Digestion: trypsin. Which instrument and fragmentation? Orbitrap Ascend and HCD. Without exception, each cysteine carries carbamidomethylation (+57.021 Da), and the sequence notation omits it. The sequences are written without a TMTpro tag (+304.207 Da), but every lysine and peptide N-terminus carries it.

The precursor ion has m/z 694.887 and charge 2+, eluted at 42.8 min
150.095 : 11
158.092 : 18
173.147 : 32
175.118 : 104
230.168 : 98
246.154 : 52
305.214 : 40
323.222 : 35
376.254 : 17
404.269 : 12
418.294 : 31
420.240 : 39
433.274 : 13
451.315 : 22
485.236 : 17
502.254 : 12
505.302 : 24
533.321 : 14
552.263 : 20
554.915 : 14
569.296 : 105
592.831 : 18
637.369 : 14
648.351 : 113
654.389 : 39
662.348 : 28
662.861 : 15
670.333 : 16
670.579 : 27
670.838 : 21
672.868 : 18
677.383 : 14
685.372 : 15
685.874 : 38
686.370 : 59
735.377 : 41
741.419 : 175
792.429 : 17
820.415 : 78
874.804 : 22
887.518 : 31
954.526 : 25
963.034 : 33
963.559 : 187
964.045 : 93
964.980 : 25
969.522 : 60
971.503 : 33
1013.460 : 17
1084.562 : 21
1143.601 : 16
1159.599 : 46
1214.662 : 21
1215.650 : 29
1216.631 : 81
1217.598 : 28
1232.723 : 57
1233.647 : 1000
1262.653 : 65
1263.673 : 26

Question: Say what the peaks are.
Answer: {"y1": 175.118, "y2": 246.154, "y6": 654.389, "y7": 741.419, "y9": 969.522, "b1": 420.240, "b2": 533.321, "b3": 648.351, "b4": 735.377, "b8": 1143.601, "b9": 1214.662, "y1-NH3": 158.092, "y6-NH3": 637.369, "prec-H2O²⁺": 685.874, "prec-NH3²⁺": 686.370, "intact tag": 305.214}

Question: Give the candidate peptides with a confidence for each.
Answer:
- DIDSPPITAR 90%

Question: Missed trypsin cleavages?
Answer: Zero.

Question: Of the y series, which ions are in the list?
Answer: y1, y2, y6, y7 and y9.

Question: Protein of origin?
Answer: Pyruvate kinase PKM (PKM, P14618, Homo sapiens), residues 34 to 43; the same sequence is also encoded elsewhere (other genes: 2).